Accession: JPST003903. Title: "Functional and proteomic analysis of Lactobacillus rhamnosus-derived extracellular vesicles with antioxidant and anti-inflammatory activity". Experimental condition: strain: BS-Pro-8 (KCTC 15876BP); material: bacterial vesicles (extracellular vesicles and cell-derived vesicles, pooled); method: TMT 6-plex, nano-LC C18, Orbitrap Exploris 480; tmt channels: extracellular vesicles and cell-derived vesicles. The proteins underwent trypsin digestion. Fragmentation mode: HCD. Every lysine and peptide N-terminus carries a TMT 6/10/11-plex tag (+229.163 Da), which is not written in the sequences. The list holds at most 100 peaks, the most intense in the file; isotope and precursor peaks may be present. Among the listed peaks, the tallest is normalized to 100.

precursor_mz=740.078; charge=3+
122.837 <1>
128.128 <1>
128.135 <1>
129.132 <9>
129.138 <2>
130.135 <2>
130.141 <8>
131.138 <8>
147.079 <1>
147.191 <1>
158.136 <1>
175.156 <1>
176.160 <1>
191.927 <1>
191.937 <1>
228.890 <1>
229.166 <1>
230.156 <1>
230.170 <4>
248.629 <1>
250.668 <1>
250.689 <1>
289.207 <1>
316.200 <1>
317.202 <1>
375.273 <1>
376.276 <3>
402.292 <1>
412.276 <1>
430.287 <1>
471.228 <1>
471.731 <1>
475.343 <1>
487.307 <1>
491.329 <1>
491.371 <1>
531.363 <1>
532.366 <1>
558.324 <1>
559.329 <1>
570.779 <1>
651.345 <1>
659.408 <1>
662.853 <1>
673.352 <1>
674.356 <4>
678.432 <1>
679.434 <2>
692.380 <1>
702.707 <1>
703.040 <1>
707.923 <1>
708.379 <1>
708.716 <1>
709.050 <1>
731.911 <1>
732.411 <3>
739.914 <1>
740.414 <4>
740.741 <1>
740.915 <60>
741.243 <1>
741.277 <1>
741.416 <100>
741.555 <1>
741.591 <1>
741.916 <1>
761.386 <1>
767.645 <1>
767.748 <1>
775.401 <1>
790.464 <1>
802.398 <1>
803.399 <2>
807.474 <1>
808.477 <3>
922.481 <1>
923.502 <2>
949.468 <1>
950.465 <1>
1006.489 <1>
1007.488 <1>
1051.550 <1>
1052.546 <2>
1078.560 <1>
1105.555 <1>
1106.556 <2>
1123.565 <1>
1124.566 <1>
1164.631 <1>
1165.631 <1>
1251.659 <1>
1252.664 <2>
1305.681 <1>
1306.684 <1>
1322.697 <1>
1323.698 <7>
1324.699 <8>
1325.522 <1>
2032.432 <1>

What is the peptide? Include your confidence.
SIEDEFGVKAAAPVAAGGA
Match confidence: 99%
Could also be: nothing close

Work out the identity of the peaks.
tag reporter = 128.128 | tag reporter = 128.135 | tag reporter = 129.132 | tag reporter = 129.138 | tag reporter = 130.135 | tag reporter = 130.141 | tag reporter = 131.138 | whole tag = 230.170 | a1 = 289.207 | b1 = 317.202 | a2 = 402.292 | b2-H2O = 412.276 | b2 = 430.287 | b3 = 559.329 | b4 = 674.356 | b9^2+ = 732.411 | a5 = 775.401 | b5 = 803.399 | b6 = 950.465 | b7 = 1007.488 | a8 = 1078.560 | b8 = 1106.556

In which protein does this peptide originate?
Large ribosomal subunit protein bL12 (rplL, A0A2A5L7S3), residues 26 to 44.

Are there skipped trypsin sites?
The count is 1, after K9.

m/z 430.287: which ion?
m/z 430.287 is assigned as b2, that is, the first 2 residues (SI), charge 1+.